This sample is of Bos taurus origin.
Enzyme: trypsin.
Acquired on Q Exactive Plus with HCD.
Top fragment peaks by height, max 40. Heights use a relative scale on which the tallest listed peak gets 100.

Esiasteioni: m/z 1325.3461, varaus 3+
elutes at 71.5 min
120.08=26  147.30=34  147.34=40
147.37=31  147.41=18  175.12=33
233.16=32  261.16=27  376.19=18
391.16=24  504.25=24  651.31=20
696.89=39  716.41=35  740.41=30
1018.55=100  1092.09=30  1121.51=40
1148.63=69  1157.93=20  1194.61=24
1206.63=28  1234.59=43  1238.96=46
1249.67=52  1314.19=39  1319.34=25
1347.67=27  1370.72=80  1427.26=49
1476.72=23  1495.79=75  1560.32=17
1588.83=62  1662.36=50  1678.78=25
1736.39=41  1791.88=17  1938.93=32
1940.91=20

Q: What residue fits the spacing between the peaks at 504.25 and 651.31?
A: It works out to 147.06, which fits phenylalanine (F) (residue mass 147.07).

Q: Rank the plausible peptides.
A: LFDQFFGEHLLESDLFPASTSLSPFYLRPPSFLR [high, 99%]

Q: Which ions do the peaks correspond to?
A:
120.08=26 [imm. F]  147.30=34 [?]  147.34=40 [?]
147.37=31 [?]  147.41=18 [?]  175.12=33 [y1]
233.16=32 [a2]  261.16=27 [b2]  376.19=18 [b3]
391.16=24 [int(FDQ)]  504.25=24 [b4]  651.31=20 [b5]
696.89=39 [y11^2]  716.41=35 [y6]  740.41=30 [y12^2]
1018.55=100 [y18^2]  1092.09=30 [y19^2]  1121.51=40 [b9]
1148.63=69 [y20^2]  1157.93=20 [?]  1194.61=24 [?]
1206.63=28 [?]  1234.59=43 [b10]  1238.96=46 [?]
1249.67=52 [y22^2]  1314.19=39 [y23^2]  1319.34=25 [p-H2O^3]
1347.67=27 [b11]  1370.72=80 [y24^2]  1427.26=49 [y25^2]
1476.72=23 [b12]  1495.79=75 [y26^2]  1560.32=17 [y27^2]
1588.83=62 [y28^2]  1662.36=50 [y29^2]  1678.78=25 [b14]
1736.39=41 [?]  1791.88=17 [?]  1938.93=32 [b16]
1940.91=20 [?]

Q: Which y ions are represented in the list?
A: y1, y6, y11, y12, y18, y19, y20, y22, y23, y24, y25, y26, y27, y28 and y29.

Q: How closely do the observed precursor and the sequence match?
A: Compared with the calculated m/z (1325.3436), the error amounts to +1.9 ppm.